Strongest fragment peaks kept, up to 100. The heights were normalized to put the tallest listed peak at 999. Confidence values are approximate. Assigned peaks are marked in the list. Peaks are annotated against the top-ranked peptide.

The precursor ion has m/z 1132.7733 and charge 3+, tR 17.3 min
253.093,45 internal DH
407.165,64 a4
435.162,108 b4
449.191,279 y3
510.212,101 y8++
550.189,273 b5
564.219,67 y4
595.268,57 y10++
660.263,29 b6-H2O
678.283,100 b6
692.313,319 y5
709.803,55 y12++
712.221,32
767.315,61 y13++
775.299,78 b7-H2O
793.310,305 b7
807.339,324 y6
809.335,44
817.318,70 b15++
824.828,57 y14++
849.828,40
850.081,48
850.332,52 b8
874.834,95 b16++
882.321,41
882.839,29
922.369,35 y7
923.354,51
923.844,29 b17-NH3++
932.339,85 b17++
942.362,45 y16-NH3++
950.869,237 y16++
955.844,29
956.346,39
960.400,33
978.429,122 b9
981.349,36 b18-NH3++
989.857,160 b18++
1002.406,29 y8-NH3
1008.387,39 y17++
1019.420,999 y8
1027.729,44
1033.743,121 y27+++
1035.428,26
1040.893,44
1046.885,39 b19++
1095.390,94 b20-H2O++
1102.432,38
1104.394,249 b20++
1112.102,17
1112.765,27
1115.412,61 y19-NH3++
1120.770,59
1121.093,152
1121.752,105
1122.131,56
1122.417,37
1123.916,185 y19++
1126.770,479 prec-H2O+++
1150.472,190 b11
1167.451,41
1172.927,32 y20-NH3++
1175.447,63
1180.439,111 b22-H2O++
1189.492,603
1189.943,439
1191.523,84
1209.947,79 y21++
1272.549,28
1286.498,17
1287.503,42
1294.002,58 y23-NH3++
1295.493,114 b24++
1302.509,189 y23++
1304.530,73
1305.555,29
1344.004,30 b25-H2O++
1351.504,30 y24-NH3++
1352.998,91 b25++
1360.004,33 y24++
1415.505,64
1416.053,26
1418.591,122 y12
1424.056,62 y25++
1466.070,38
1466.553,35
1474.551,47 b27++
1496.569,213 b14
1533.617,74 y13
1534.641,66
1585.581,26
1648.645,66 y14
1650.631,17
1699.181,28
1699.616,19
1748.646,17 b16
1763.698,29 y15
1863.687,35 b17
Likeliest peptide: [Gln->pyro-Glu]-QADHDKDGKGDAC[Carbamidomethyl]DHDDDNDGIPDDKDNC[Carbamidomethyl]R
Chance of being right: 99%
Other contenders: none
Elemental formula: C130H194N44O60S2; Calculated monoisotopic mass: 3395.2923 Da; Precursor mass error: +1.7 ppm; Protein match: Thrombospondin-1 (THBS1, P07996); Position in protein: 882-911; Species: Homo sapiens; Neutral mass: 3395.298 Da

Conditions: Organism(s): Homo sapiens. Experimental condition: material: peripheral blood mononuclear cell nuclear extract; treatment: none (nuclear proteome); extract: nuclear extract, FASP digest; method: label-free, SAX fractionation; fraction: SAX pH 3. Fragmented by HCD.